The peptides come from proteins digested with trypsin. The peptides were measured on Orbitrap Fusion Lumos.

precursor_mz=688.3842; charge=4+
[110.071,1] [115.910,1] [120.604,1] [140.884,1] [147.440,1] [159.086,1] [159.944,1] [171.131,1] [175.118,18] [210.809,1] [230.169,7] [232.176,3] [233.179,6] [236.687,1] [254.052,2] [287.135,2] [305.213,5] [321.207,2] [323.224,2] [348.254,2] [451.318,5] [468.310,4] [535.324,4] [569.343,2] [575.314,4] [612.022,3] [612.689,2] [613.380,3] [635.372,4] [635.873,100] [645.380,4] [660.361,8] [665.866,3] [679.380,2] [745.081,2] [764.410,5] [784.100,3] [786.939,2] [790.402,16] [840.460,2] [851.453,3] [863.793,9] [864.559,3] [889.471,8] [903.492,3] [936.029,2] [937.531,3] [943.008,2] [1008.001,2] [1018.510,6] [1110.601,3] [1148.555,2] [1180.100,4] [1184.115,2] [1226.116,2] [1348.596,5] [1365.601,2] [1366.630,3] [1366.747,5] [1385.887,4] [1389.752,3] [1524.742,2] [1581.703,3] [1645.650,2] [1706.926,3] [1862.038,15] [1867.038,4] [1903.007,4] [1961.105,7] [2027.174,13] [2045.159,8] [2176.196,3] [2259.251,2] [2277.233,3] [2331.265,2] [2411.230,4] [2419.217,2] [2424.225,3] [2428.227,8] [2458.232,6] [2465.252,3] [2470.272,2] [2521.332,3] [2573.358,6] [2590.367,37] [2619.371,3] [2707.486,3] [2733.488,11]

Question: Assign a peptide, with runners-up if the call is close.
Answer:
1. (+304.21)-K(+304.21)K(+304.21)SEW(+31.99)EEVTNTAVER (prob. 0.90)

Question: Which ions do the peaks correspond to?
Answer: 175.118 -> y1, 575.314 -> y5, 790.402 -> y7, 889.471 -> y8, 1018.510 -> y9, 1581.703 -> y13, 1385.887 -> b4, 535.324 -> b5³⁺, 1862.038 -> b7, 1961.105 -> b8, 2176.196 -> b10, 2277.233 -> b11, 287.135 -> y2-NH3, 1348.596 -> y11-NH3, 2259.251 -> b11-H2O, 2331.265 -> b12-NH3, 305.213 -> intact tag

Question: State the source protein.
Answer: Titin (Ttn, A2ASS6), residues 17331 to 17345.